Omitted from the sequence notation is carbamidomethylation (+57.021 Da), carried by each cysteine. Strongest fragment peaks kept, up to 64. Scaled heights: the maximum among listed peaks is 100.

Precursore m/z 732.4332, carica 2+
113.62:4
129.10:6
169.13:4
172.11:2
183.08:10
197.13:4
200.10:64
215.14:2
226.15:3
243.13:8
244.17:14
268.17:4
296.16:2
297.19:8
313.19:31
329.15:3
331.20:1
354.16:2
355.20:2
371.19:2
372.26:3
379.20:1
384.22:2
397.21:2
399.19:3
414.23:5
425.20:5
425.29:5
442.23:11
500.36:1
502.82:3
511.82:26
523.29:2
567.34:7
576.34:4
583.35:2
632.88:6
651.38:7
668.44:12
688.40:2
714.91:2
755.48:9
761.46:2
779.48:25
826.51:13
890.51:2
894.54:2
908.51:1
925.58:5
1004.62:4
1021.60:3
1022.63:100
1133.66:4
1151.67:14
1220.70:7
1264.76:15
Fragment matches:
129.10 → y1-H2O
169.13 → PV-CO internal
172.11 → a2
183.08 → b2-NH3
197.13 → PV internal
200.10 → b2
215.14 → LE-CO internal
226.15 → y2-H2O
243.13 → LE internal
244.17 → y2
268.17 → PVA internal
296.16 → b3-NH3
297.19 → PAK internal
313.19 → b3
355.20 → PVAS internal
371.19 → QLE internal
372.26 → y3
384.22 → SPAK internal
397.21 → EPVA internal
414.23 → a4
425.20 → b4-NH3
425.29 → PAKK internal
442.23 → b4
500.36 → y4
502.82 → y10-H2O++
511.82 → y10++
523.29 → PVASPA internal
567.34 → y11-H2O++
576.34 → y11++
632.88 → y12++
668.44 → y6
688.40 → y13-NH3++
755.48 → y7
826.51 → y8
925.58 → y9
1004.62 → y10-H2O
1022.63 → y10
1133.66 → y11-H2O
1151.67 → y11
1220.70 → b12
1264.76 → y12
Possible sequences:
* AQLEPVASPAKKPK [confident, 99%]
Mods: none
Cleavages seen: 10 of 13
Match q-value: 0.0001
Protein match: Plectin (PLEC, Q15149)
Measured neutral mass: 1462.852 Da
Order taken from the database: A1-Q2, P9-A10, P13-K14

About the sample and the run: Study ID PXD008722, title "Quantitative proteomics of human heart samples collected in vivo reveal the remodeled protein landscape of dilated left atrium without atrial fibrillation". Species: Homo sapiens. Sample details: material: right atrium biopsy; clinical group: mitral valve regurgitation; fraction: 5. The enzyme used for digestion was trypsin. Fragmentation by HCD; spectra measured on Q Exactive.